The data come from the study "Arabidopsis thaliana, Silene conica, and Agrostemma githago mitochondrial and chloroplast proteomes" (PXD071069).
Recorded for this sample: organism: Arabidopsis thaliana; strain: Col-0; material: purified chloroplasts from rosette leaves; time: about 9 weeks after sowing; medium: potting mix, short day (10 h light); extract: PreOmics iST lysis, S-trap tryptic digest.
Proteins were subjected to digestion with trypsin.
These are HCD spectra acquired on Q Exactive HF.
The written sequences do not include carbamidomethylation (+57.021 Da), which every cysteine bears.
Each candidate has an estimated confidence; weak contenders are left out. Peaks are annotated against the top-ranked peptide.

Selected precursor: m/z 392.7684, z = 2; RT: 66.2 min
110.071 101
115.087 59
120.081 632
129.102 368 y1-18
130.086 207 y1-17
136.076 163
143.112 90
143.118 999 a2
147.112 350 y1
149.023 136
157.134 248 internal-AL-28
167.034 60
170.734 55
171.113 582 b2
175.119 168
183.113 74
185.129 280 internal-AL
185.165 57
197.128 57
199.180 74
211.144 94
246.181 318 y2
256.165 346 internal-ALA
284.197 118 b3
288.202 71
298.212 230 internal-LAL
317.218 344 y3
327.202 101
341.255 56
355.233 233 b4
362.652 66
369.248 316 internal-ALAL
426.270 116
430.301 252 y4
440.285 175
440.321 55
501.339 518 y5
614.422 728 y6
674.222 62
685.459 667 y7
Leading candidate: VALALAVK, 0.99
Calculated monoisotopic mass: 783.5218 Da; Precursor error: +0.5 ppm; Matched intensity: 74%; Bond coverage: 7 of 7; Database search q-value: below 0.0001; Neutral mass: 783.522 Da